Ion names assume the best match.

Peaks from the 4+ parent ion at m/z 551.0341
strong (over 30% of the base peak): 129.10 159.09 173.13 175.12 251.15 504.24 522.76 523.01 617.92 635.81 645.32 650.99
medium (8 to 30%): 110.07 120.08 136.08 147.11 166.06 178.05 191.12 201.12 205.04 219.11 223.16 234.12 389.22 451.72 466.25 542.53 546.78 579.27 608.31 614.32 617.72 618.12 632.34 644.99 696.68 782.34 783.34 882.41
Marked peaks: y1 +R 175.12; y3 +VD 389.22; y4 +D 504.24; y5 +K 632.34; y7++ +LW 466.25; y15+++ 608.31; y16+++ +Q 650.99; y17+++ +H 696.68; y17++++ 522.76; b2 +LH 251.15; b11++ 635.81; a2 223.16; p-NH3++++ 546.78; immonium H 110.07; immonium F 120.08; immonium W 159.09; y17++++ 13C 523.01
Peptide: LHQSSDRFVAELWKDVDR - fairly high
PTMs: none
Formula: C97H149N29O30
Theoretical neutral mass: 2200.1025 Da
Precursor mass error: +2.2 ppm
Bonds covered: 8 of 17
From protein: Myosin-10 (MYH10, P35580)
Organism: Homo sapiens

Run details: Taxonomy: Homo sapiens. The sample: strain: HUVEC; material: endothelial cell lysate immunoprecipitate; treatment: untreated; time: 0 min; method: nanoLC-MS/MS Q Exactive, label-free DDA. Fragmented by HCD.